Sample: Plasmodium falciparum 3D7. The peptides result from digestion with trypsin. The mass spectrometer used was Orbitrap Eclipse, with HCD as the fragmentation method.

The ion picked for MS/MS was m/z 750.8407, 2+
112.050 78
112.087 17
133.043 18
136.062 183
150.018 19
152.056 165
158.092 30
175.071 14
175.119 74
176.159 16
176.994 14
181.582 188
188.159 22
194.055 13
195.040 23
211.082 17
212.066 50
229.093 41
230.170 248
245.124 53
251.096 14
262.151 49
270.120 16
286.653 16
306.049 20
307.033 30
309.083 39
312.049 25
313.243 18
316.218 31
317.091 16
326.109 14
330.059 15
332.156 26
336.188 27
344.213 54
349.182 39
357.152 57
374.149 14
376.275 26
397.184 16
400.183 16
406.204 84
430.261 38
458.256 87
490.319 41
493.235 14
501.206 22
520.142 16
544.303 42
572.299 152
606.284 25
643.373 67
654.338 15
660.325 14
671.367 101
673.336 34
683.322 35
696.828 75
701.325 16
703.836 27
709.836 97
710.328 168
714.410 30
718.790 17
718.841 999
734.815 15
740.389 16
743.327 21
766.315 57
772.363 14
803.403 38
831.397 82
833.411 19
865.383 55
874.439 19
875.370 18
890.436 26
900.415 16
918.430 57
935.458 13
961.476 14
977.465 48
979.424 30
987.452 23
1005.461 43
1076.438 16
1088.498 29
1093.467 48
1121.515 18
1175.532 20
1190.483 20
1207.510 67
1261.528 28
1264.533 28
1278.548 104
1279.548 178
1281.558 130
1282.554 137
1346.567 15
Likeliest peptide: (tmt)-NNNVC(cam)SSM(ox)SSR, 99%
Calculated mass: 1499.6660 Da
Mass error: +0.6 ppm
Cleavages seen: 10 of 10
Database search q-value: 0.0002
Neutral mass: 1499.667 Da
Peak annotations: 175.119 y1, 262.151 y2, 349.182 y3, 344.213 b1, 458.256 b2, 572.299 b3, 671.367 b4, 831.397 b5, 918.430 b6, 1005.461 b7, 158.092 y1-NH3, 245.124 y2-NH3, 332.156 y3-NH3, 606.284 y6-CH4SO, 766.315 y7-CH4SO, 865.383 y8-CH4SO, 979.424 y9-CH4SO, 1093.467 y10-CH4SO, 654.338 b4-NH3, 900.415 b6-H2O, 987.452 b7-H2O, 1088.498 b8-CH4SO, 1175.532 b9-CH4SO, 316.218 a1, 430.261 a2, 544.303 a3, 643.373 a4, 803.403 a5, 890.436 a6, 977.465 a7, 718.841 p-CH4SO++, 112.087 R-NH3 immonium, 133.043 C(cam) immonium, 230.170 cleaved tag